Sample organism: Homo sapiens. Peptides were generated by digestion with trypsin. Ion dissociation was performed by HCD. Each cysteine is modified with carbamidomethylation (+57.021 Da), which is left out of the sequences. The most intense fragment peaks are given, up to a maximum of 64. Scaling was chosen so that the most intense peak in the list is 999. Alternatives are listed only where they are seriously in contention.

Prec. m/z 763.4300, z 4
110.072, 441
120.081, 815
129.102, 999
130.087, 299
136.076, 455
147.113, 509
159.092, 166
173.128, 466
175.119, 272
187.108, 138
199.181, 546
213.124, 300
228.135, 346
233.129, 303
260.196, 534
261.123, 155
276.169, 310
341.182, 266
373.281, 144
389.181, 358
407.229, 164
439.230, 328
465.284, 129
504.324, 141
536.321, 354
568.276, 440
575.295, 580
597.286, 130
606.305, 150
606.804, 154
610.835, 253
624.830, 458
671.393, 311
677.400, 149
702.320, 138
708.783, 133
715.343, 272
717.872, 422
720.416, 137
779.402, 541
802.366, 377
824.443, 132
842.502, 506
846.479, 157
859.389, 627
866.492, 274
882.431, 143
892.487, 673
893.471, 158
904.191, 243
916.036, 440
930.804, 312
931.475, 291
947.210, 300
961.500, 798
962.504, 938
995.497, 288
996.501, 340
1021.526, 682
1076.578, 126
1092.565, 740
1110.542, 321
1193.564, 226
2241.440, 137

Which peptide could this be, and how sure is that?
[+42.0106]-AVQISKKRKFVADGIFKAELNEFLTR
Assignment confidence: high, 90%
Could also be: none close

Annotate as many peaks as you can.
m/z 175.119: y1
m/z 276.169: y2
m/z 536.321: y4
m/z 779.402: y6
m/z 892.487: y7
m/z 1021.526: y8
m/z 1092.565: y9
m/z 610.835: y10^2
m/z 866.492: y22^3
m/z 904.191: y23^3
m/z 213.124: b2
m/z 341.182: b3
m/z 842.502: b15^2
m/z 916.036: b16^2
m/z 677.400: b18^3
m/z 720.416: b19^3
m/z 120.081: Imm-F

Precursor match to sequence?
The calculated m/z comes out at 763.4342, for an error of -5.5 ppm.